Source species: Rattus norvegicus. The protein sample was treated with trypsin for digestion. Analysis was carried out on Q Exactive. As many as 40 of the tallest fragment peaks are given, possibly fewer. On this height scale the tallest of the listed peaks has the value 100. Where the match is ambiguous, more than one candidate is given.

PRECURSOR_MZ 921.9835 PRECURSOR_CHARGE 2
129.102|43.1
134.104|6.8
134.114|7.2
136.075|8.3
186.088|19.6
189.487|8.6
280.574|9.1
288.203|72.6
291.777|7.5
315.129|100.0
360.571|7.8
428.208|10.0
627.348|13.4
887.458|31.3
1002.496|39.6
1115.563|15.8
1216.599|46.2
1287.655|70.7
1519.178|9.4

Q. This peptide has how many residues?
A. The peptide has 16 residues.

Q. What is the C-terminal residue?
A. R (arginine).

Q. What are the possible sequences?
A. ANELKATIDQNLEDLR [99%]

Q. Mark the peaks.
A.
- 315.129: b3
- 288.203: y2
- 1287.655: y11
- 1216.599: y10
- 1002.496: y8
- 887.458: y7
- 186.088: b2
- 1115.563: y9
- 627.348: b6
- 428.208: b4

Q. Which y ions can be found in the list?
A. y2, y7, y8, y9, y10 and y11.

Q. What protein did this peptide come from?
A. Apolipoprotein A-IV (Apoa4, P02651), residues 205 to 220.